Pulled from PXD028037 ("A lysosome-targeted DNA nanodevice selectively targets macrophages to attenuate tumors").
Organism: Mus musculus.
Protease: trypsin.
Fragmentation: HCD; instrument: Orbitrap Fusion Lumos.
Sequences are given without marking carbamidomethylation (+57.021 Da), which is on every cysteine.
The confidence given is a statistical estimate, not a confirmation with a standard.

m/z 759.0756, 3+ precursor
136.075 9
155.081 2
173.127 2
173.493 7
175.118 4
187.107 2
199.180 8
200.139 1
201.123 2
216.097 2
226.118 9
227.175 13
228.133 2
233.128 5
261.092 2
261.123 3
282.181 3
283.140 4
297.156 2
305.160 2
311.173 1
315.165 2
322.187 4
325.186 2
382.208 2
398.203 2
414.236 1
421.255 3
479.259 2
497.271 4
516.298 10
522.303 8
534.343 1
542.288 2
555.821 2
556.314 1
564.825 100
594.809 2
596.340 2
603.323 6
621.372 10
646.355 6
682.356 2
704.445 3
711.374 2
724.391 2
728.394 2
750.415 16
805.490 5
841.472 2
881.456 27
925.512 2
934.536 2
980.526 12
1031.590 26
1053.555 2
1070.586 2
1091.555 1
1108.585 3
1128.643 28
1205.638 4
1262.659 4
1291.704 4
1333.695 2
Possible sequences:
* VSINTVNLTAGPQVMEVTVFR | near certain, 99%
Chemical formula: C100H167N27O31S | Error: +0.3 ppm | Intensity explained: 37% | Neutral mass: 2274.205 Da
Peak identities: y7 (881.46); y6 (750.42); y8 (980.53); y5 (621.37); int(AGP) (226.12); y4 (522.30); y10^2+ (603.32); int(GPQ) (283.14); b5-18 (497.27); y11 (1262.66); y1 (175.12); y10 (1205.64); y2 (322.19); y3 (421.26); b3-18 (282.18); y9 (1108.59); b6-18 (596.34); int(PQV) (325.19); y10-17^2+ (594.81); y12 (1333.70); b8 (841.47); b7-17 (711.37); int(SIN) (315.17); int(GPQV) (382.21); b7 (728.39); int(SIN-18) (297.16); b2 (187.11); y2-17 (305.16); b11 (1070.59); b11-17 (1053.56); y9-17 (1091.56); b4 (414.24)
Probably co-isolated: LLYPPETGLFLVR, 2+, precursor 759.44. Ions: b2 (227.18); y4 (534.34); y6 (704.45); y7 (805.49); y8 (934.54); y9 (1031.59); y10 (1128.64); y11 (1291.70)